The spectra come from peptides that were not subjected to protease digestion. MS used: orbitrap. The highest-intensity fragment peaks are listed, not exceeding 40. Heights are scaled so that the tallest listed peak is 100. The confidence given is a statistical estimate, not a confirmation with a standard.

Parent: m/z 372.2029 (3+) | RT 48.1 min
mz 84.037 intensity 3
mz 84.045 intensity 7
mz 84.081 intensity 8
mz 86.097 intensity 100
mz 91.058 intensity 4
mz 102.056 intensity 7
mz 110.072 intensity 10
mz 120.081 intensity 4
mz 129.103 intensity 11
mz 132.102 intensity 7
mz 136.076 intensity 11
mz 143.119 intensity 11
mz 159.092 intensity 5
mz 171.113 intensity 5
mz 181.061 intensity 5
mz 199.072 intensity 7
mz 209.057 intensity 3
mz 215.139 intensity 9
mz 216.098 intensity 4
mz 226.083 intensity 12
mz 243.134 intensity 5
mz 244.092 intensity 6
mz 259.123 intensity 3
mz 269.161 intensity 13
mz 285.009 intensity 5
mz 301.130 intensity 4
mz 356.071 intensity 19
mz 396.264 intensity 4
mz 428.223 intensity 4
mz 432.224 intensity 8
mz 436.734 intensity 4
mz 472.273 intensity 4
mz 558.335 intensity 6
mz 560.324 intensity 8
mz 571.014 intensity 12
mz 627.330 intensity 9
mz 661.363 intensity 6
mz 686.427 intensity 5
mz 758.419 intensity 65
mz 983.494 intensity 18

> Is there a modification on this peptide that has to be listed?
No modifications to list.

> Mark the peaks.
| m/z | ion |
|---|---|
| 86.097 | Imm-L/I |
| 758.419 | y6 |
| 983.494 | b8 |
| 269.161 | y2 |
| 226.083 | internal-EN-H2O |
| 136.076 | Imm-Y |
| 110.072 | Imm-H |
| 215.139 | a2 |
| 84.081 | Imm-K-NH3 |
| 432.224 | y3 |
| 560.324 | y4 |
| 102.056 | Imm-E |
| 132.102 | y1 |
| 84.045 | Imm-E-H2O |
| 661.363 | y5 |
| 244.092 | internal-EN |
| 243.134 | b2 |
| 436.734 | y7(2+) |
| 428.223 | y7-NH3(2+) |
| 216.098 | internal-EN-CO |
| 301.130 | internal-YH |

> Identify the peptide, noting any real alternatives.
LENPTKYHI - 99%

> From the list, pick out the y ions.
y1, y2, y3, y4, y5, y6 and y7.

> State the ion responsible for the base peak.
m/z 86.097 is Imm-L/I: the immonium ion of leucine or isoleucine.

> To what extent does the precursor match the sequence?
A theoretical m/z of 372.2012 puts the error at +4.5 ppm.